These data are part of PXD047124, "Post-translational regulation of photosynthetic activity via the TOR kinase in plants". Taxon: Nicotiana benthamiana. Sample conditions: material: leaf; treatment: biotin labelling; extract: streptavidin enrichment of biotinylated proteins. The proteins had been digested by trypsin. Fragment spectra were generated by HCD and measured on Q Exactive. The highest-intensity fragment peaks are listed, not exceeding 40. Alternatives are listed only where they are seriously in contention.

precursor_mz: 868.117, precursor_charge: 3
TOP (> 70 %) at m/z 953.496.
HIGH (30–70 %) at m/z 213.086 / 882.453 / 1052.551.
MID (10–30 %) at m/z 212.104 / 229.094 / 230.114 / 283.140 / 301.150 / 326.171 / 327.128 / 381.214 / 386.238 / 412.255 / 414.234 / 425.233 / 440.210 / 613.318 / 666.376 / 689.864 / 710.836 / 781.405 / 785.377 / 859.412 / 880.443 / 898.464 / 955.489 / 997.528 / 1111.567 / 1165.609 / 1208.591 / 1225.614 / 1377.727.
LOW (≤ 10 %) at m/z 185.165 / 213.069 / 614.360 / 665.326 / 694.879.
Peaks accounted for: 381.214 y3 +SFK, 666.376 y6 +ATI, 781.405 y7 +D, 882.453 y8 +T, 953.496 y9 +A, 1052.551 y10 +V, 1377.727 y13 +PDL, 230.114 b3 +AGT, 301.150 b4 +A, 414.234 b5 +I, 785.377 b8 +GQE[+57.0215], 898.464 b9 +L, 997.528 b10 +V, 1111.567 b11 +N, 1225.614 b12 +N, 212.104 b3-H2O, 283.140 b4-H2O, 880.443 b9-H2O, 1208.591 b12-NH3, 386.238 a5, 213.086 internal-PD, 229.094 internal-NN, 326.171 internal-PDL, 327.128 internal-NPD, 440.210 internal-NPDL
Assignment: AGTAIGQE[+57.0215]LVNNPDLVATDATISFK
Reliability: leaning
Observed mass: 2601.329 Da